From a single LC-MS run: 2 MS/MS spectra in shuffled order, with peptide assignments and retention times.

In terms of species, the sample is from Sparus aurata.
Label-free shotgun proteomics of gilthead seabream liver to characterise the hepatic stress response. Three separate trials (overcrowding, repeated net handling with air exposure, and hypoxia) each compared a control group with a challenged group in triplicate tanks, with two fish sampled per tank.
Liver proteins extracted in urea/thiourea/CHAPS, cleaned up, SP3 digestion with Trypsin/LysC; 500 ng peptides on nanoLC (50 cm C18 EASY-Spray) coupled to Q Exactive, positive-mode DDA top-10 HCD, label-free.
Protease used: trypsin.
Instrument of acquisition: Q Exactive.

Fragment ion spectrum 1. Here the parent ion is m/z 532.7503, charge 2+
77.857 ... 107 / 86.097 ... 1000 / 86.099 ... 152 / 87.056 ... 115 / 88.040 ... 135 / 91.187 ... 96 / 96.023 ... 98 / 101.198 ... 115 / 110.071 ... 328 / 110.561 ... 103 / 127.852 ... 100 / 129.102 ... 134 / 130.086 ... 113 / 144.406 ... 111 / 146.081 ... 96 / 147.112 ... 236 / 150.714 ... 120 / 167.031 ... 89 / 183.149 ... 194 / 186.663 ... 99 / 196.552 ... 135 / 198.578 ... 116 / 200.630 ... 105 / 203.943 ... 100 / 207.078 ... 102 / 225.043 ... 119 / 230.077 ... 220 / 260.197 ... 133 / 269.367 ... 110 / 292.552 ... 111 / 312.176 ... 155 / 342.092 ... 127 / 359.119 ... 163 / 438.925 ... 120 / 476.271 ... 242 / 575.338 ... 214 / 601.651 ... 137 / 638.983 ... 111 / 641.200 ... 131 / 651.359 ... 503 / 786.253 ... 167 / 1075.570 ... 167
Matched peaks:
  147.112 y1
  260.197 y2
  476.271 y4
  575.338 y5
  230.077 b2
  359.119 b3
  129.102 y1-H2O
  130.086 y1-NH3
  342.092 b3-NH3
  88.040 a1
  86.097 L/I immonium
  87.056 N immonium
Putative IDs:
- DNEMVTDIK, 99%
Eluted at 44.3 min

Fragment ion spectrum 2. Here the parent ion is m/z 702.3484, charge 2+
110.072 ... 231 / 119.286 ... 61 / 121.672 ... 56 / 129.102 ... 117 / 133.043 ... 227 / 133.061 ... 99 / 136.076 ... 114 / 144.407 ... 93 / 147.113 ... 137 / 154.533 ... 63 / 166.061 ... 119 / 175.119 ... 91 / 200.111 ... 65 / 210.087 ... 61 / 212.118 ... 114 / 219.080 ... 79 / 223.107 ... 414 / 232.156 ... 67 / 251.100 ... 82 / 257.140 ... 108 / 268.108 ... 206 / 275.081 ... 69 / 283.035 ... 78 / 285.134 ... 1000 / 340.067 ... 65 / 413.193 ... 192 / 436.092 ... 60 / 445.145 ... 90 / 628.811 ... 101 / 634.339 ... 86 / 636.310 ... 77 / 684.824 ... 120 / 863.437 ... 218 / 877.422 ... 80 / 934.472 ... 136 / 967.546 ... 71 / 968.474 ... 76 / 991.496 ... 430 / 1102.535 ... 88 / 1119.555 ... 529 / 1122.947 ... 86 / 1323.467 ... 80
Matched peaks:
  175.119 y1
  636.310 y5
  863.437 y8
  934.472 y9
  991.496 y10
  1119.555 y11
  628.811 y12 2+
  285.134 b2
  413.193 b3
  1102.535 y11-NH3
  257.140 a2
  110.072 H immonium
  133.043 C(cam) immonium
Putative IDs:
- FHQGAGAVTC[Carbamidomethyl]TVR, 99%
Eluted at 23.6 min